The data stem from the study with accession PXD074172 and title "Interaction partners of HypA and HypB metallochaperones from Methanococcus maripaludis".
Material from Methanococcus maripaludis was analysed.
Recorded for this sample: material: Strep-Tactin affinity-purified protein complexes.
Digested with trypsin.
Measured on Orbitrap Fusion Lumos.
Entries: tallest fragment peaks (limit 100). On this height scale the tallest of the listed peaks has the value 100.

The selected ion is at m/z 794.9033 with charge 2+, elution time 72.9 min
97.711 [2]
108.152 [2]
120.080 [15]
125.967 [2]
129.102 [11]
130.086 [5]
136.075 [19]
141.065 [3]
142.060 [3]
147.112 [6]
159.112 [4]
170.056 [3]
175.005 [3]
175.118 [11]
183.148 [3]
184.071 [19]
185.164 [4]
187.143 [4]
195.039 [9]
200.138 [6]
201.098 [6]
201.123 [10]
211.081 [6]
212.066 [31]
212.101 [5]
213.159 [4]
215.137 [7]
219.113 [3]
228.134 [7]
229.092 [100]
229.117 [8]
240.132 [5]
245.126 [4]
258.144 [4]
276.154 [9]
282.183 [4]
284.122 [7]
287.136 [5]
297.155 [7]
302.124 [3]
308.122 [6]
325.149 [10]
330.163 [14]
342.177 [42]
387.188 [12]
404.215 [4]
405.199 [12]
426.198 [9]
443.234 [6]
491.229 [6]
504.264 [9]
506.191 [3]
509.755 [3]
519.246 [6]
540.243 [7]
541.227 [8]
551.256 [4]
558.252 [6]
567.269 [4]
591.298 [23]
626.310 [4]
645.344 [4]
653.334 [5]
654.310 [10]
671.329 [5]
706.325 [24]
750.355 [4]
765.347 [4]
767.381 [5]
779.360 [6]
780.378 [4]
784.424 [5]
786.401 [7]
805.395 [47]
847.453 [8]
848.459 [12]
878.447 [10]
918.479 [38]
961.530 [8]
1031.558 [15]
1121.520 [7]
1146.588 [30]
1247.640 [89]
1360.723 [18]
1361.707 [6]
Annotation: 129.102 y1-H2O; 130.086 y1-NH3; 147.112 y1; 185.164 IV-CO internal; 187.143 IT-CO internal; 200.138 NI-CO internal; 201.098 a2; 201.123 DL-CO internal; 211.081 b2-H2O; 212.066 b2-NH3; 213.159 IV internal; 215.137 IT internal; 228.134 NI internal; 229.092 b2; 229.117 DL internal; 258.144 y2-H2O; 276.154 y2; 325.149 b3-NH3; 330.163 ITD internal; 342.177 b3; 387.188 y3-H2O; 405.199 y3; 426.198 b4-NH3; 504.264 y4; 540.243 b5-H2O; 541.227 b5-NH3; 558.252 b5; 591.298 y5; 653.334 b6-H2O; 654.310 b6-NH3; 671.329 b6; 706.325 y6; 767.381 b7-NH3; 784.424 b7; 786.401 parent-NH3 2+; 805.395 y7; 918.479 y8; 1031.558 y9; 1146.588 y10; 1247.640 y11; 1360.723 y12
Putative IDs:
* NNITDLIVDSVEEK (prob. 75%)
* NNLTDLIVDSVEEK (prob. 20%)
Observed mass: 1587.792 Da